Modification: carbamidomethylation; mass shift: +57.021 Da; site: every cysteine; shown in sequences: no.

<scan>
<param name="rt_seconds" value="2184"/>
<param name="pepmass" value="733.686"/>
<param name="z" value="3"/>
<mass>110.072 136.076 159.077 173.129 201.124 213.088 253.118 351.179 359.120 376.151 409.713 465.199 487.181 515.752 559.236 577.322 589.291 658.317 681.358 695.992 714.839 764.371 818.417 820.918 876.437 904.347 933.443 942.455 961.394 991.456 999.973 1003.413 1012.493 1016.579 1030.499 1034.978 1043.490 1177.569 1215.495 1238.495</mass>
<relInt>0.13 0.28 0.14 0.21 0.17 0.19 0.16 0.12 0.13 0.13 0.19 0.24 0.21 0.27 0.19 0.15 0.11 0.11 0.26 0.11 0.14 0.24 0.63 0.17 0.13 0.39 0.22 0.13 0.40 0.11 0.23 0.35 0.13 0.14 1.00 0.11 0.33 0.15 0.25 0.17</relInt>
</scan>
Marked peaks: 1030.50 y8, 818.42 y6, 1043.49 y17^2, 136.08 Y immonium, 515.75 y8^2, 681.36 y5, 764.37 y12^2, 999.97 y16^2, 933.44 y7, 173.13 a2, 213.09 int PN(deam), 409.71 y6^2, 559.24 b5, 201.12 b2, 820.92 y13^2, 1177.57 y9, 714.84 y11^2, 110.07 H immonium, 359.12 int DDQ, 942.46 y15^2, 1012.49 y8-H2O, 876.44 y14-NH3^2, 351.18 int VNH, 695.99 y17^3, 991.46 y16-NH3^2, 1034.98 y17-NH3^2, 589.29 y9^2
Peptide: LSDDQIVNHFPN(deam)HYELTR
ID confidence: very strong
Mods: deamidation on N12
Monoisotopic mass: 2198.0392 Da
Intensity explained: 68%
Protein: Polyglutamylase complex subunit TTLL1 (TTLL1, O95922)
Organism: Homo sapiens

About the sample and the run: The sample is from Homo sapiens. Enzymatic digestion was performed using trypsin. Fragmentation method: HCD.